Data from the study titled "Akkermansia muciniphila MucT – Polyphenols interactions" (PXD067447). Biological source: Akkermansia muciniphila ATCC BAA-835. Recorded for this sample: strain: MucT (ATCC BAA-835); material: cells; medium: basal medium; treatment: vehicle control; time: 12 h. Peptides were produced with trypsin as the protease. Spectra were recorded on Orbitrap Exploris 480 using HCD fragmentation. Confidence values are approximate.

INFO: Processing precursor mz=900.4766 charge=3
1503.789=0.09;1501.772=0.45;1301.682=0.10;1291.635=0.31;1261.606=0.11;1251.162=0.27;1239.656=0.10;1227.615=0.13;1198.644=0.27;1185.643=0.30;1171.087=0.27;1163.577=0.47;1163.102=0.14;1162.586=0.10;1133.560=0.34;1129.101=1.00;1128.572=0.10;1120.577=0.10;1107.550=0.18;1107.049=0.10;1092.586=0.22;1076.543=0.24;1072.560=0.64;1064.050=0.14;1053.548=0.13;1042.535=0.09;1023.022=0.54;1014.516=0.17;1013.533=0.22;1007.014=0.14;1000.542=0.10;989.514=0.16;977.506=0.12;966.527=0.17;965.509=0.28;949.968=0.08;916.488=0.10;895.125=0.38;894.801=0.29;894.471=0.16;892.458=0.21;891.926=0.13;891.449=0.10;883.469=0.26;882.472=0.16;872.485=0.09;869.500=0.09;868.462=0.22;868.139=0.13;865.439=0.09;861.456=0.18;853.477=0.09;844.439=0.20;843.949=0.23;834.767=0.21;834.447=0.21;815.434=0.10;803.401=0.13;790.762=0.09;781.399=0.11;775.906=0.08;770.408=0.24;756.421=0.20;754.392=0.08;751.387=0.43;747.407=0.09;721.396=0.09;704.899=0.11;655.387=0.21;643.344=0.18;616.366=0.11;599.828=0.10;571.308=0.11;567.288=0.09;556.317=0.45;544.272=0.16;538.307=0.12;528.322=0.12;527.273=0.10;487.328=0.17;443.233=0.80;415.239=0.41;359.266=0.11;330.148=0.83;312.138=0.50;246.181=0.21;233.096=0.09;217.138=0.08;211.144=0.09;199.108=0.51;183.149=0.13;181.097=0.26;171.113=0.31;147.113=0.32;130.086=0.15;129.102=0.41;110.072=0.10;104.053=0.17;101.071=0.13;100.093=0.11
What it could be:
* PTMILVDKDGKPIQSSQNMEQLVK: 0.99
Chemical formula: C116H199N31O38S2; Calculated monoisotopic mass: 2698.4034 Da; Cleavages seen: 21 of 23; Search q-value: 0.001; Protein match: Redoxin domain protein (Amuc_0378, B2UNA5); Position in protein: 198-221; Organism: Akkermansia muciniphila; Peptide ends: one end was not made by the enzyme; Residues whose order the peaks leave open: K8-D9, P12-I13
Annotation: [(101.071, "Imm-Q"), (104.053, "Imm-M"), (129.102, "y1-H2O"), (130.086, "y1-NH3"), (147.113, "y1"), (171.113, "a2"), (181.097, "b2-H2O"), (183.149, "int(PI-CO)"), (199.108, "b2"), (211.144, "int(PI)"), (233.096, "int(TM)"), (246.181, "y2"), (312.138, "b3-H2O"), (330.148, "b3"), (359.266, "y3"), (415.239, "a4"), (443.233, "b4"), (487.328, "y4"), (527.273, "b10-NH3^2+"), (528.322, "a5"), (538.307, "b5-H2O"), (556.317, "b5"), (599.828, "b11^2+"), (616.366, "y5"), (655.387, "b6"), (704.899, "b13^2+"), (747.407, "y6"), (751.387, "y13^2+"), (770.408, "b7"), (790.762, "y21^3+"), (815.434, "y14^2+"), (834.447, "y22^3+"), (843.949, "y15^2+"), (861.456, "y7"), (892.458, "y16-H2O^2+"), (894.471, "parent-H2O^3+"), (894.801, "parent-NH3^3+"), (965.509, "y17^2+"), (989.514, "y8"), (1013.533, "b9"), (1014.516, "y18-NH3^2+"), (1023.022, "y18^2+"), (1042.535, "b19^2+"), (1064.050, "y19-NH3^2+"), (1072.560, "y19^2+"), (1076.543, "y9"), (1107.049, "b20^2+"), (1107.550, "b20^2+ isotope"), (1120.577, "y20-NH3^2+"), (1129.101, "y20^2+"), (1162.586, "b21-NH3^2+"), (1163.577, "y10"), (1171.087, "b21^2+"), (1185.643, "y21^2+"), (1198.644, "b11"), (1227.615, "b22^2+"), (1251.162, "y22^2+"), (1291.635, "y11"), (1301.682, "y23^2+"), (1501.772, "y13")]